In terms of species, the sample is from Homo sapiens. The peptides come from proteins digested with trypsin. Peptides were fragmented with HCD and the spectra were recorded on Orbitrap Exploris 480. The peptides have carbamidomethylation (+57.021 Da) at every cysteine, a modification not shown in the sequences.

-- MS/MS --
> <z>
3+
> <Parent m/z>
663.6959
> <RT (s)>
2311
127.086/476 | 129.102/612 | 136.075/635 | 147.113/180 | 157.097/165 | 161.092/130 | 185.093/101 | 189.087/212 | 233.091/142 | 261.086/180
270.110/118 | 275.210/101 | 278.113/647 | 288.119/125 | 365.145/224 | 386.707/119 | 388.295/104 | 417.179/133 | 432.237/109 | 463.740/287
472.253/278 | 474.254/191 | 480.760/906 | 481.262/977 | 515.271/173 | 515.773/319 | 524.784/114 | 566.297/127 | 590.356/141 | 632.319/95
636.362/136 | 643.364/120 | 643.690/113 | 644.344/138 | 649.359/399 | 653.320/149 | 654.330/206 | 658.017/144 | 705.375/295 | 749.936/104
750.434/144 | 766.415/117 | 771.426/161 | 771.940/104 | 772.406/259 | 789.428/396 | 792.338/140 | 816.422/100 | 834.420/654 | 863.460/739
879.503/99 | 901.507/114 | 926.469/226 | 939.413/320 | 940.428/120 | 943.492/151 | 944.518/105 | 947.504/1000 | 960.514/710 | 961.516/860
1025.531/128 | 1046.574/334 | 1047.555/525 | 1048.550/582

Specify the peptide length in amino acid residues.
Its length is 17 residues.

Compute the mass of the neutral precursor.
First m/z − 1.00728, then × 3: 1988.066 Da.

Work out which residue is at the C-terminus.
That is lysine (K).

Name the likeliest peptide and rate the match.
STMKPVQK(carb)VLEDSDLKK, 0.90

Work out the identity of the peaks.
147.11 y(1) | 275.21 y(2) | 388.30 y(3) | 590.36 y(5) | 705.38 y(6) | 834.42 y(7) | 947.50 y(8) | 474.25 y(8)++ | 1046.57 y(9) | 771.43 y(13)++ | 189.09 b(2) | 644.34 b(6) | 772.41 b(7) | 386.71 b(7)++ | 943.49 b(8) | 472.25 b(8)++ | 129.10 y(1)-H2O | 816.42 y(7)-H2O | 515.27 y(9)-NH3++ | 926.47 b(8)-NH3 | 463.74 b(8)-NH3++ | 1025.53 b(9)-NH3 | 161.09 a(2) | 658.02 parent-NH3+++

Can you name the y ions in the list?
y1, y2, y3, y5, y6, y7, y8, y9 and y13.